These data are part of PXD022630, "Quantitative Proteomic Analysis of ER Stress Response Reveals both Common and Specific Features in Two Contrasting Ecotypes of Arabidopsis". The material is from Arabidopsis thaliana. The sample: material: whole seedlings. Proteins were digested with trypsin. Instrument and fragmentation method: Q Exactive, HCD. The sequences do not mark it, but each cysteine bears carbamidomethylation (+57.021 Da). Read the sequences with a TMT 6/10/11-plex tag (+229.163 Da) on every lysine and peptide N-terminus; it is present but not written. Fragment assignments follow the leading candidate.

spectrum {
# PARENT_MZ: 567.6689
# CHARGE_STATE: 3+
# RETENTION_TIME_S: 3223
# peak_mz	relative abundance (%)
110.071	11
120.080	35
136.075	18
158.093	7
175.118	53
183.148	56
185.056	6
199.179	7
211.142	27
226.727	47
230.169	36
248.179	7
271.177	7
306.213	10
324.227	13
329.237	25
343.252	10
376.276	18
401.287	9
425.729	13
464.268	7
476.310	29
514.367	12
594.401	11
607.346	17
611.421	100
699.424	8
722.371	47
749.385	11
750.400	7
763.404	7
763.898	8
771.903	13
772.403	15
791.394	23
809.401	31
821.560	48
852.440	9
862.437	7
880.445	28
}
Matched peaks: 120.080 (immonium F), 158.093 (y1-NH3), 175.118 (y1), 183.148 (PI-CO internal), 211.142 (PI internal), 230.169 (whole tag), 271.177 (y2-NH3), 306.213 (y5^2), 324.227 (IPL internal), 329.237 (b1), 401.287 (y3), 476.310 (b2), 514.367 (y4), 594.401 (y5-NH3), 607.346 (b3), 611.421 (y5), 722.371 (b4), 791.394 (b5-H2O), 809.401 (b5), 821.560 (y7), 852.440 (a6), 862.437 (b6-H2O), 880.445 (b6)
Sequence: VFMDSAPIPLLLR
Confidence: high, 99%
PTMs: only the fixed ones | Molecular formula: C77[13C]4H134N17[15N]O19S | Monoisotopic mass: 1699.9898 Da | Bond coverage: 10 of 12 | Order not shown by the fragments: P7-I8